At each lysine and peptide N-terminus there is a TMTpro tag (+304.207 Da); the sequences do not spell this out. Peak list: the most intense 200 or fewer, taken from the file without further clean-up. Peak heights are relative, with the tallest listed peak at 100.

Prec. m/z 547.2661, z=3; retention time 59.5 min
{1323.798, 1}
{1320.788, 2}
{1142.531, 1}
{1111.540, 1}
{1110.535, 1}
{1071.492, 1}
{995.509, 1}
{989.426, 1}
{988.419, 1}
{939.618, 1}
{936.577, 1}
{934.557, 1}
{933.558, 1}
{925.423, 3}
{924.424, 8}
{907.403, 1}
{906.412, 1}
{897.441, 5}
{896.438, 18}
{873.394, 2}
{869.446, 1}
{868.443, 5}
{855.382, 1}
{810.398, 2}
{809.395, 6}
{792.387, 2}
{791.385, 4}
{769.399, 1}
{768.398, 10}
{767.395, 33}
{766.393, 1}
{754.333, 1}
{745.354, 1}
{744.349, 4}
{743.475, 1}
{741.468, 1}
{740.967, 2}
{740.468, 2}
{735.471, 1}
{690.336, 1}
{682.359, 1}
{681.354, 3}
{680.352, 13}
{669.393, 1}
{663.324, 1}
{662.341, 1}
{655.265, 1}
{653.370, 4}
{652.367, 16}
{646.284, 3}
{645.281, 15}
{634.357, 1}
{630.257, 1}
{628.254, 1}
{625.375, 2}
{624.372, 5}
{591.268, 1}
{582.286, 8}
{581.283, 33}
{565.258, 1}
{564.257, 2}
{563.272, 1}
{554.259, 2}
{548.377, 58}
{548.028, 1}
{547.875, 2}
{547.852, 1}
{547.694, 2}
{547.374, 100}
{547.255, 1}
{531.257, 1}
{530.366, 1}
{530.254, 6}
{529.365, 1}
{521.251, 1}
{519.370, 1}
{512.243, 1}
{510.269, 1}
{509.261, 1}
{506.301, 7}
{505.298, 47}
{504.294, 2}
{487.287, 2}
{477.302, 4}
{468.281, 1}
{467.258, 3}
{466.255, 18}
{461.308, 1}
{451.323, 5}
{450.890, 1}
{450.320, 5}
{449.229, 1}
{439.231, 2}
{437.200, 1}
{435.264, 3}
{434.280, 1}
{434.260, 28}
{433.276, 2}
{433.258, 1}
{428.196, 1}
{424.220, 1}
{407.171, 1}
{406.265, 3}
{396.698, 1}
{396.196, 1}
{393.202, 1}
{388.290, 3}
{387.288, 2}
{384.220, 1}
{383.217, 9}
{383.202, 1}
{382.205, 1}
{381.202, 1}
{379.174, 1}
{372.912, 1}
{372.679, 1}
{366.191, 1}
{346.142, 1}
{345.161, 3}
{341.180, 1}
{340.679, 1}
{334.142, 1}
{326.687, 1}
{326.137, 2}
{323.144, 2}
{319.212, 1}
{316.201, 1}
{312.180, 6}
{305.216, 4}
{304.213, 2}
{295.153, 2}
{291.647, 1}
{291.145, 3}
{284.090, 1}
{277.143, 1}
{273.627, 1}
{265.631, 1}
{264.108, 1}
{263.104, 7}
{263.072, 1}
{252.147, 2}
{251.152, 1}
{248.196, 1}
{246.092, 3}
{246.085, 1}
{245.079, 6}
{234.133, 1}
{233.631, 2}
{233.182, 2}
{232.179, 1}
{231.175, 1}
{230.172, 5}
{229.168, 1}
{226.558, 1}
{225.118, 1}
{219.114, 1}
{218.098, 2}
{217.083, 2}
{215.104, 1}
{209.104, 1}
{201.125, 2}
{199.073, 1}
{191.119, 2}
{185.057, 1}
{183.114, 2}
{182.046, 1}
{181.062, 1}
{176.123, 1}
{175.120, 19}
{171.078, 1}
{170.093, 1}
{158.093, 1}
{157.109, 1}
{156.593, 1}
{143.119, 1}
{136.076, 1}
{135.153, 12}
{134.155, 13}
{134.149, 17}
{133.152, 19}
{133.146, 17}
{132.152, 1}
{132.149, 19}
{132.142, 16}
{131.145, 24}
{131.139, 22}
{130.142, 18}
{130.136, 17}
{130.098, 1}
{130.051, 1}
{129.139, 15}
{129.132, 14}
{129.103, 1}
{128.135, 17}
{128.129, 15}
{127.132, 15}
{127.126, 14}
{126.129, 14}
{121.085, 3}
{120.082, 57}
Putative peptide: EAFDEVDM(ox)AHR [0.99]
Formula: C63[13C]7H107N17[15N]2O24S
Calculated mass: 1638.7633 Da
Mass error: +8.0 ppm
Intensity explained: 73%
Cleavages seen: 10 of 10
From protein: ADP-ribosylhydrolase ARH3 (Adprs, Q8CG72)
Residues: 99-109
Measured neutral mass: 1638.776 Da
Residues the ladder does not order: none
Peak identities: 120.082 = imm(F), 121.085 = imm(F) M+1, 126.129 = reporter, 127.126 = reporter, 127.132 = reporter, 128.129 = reporter, 128.135 = reporter, 129.132 = reporter, 129.139 = reporter, 130.136 = reporter, 130.142 = reporter, 131.139 = reporter, 131.145 = reporter, 132.142 = reporter, 132.149 = reporter, 132.152 = reporter, 133.146 = reporter, 133.152 = reporter, 134.149 = reporter, 134.155 = reporter, 135.153 = reporter, 156.593 = y2^2, 157.109 = y1-H2O, 158.093 = y1-NH3, 175.120 = y1, 176.123 = y1 M+1, 191.119 = internal-AF-CO, 209.104 = internal-AH, 215.104 = internal-VD, 217.083 = internal-DE-CO, 219.114 = internal-AF, 233.631 = y4-CH4SO^2, 234.133 = y4-CH4SO^2 M+1, 245.079 = internal-DE, 246.085 = internal-DE M+1, 263.072 = internal-DM(ox), 263.104 = internal-FD, 264.108 = internal-FD M+1, 265.631 = y4^2, 291.145 = y5-CH4SO^2, 291.647 = y5-CH4SO^2 M+1, 295.153 = y2-NH3, 305.216 = cleaved tag, 312.180 = y2, 323.144 = y5^2, 334.142 = internal-AFD, 340.679 = y6-CH4SO^2, 366.191 = y3-NH3, 372.679 = y6^2, 383.217 = y3, 384.220 = y3 M+1, 406.265 = a1, 428.196 = y7-H2O^2, 434.260 = b1, 435.264 = b1 M+1, 437.200 = y7^2, 466.255 = y4-CH4SO, 467.258 = y4-CH4SO M+1, 477.302 = a2, 487.287 = b2-H2O, 505.298 = b2, 506.301 = b2 M+1, 512.243 = y4-H2O, 530.254 = y4, 531.257 = y4 M+1, 581.283 = y5-CH4SO, 582.286 = y5-CH4SO M+1, 624.372 = a3, 625.375 = a3 M+1, 628.254 = y5-NH3, 634.357 = b3-H2O, 645.281 = y5, 646.284 = y5 M+1, 652.367 = b3, 653.370 = b3 M+1, 680.352 = y6-CH4SO, 681.354 = y6-CH4SO M+1, 682.359 = y6-CH4SO M+2, 744.349 = y6, 745.354 = y6 M+1, 767.395 = b4, 768.398 = b4 M+1, 769.399 = b4 M+2, 809.395 = y7-CH4SO, 810.398 = y7-CH4SO M+1, 855.382 = y7-H2O, 868.443 = a5, 869.446 = a5 M+1, 873.394 = y7, 896.438 = b5, 897.441 = b5 M+1, 924.424 = y8-CH4SO, 925.423 = y8-CH4SO M+1, 988.419 = y8, 989.426 = y8 M+1, 995.509 = b6, 1071.492 = y9-CH4SO, 1110.535 = b7, 1111.540 = b7 M+1, 1142.531 = y10-CH4SO

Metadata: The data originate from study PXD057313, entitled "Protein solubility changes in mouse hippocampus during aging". Taxon: Mus musculus. Conditions of this sample: run type: fraction series; material: hippocampus; fraction: 11. The peptides come from proteins digested with trypsin. Data were collected with HCD fragmentation on Orbitrap Exploris 480.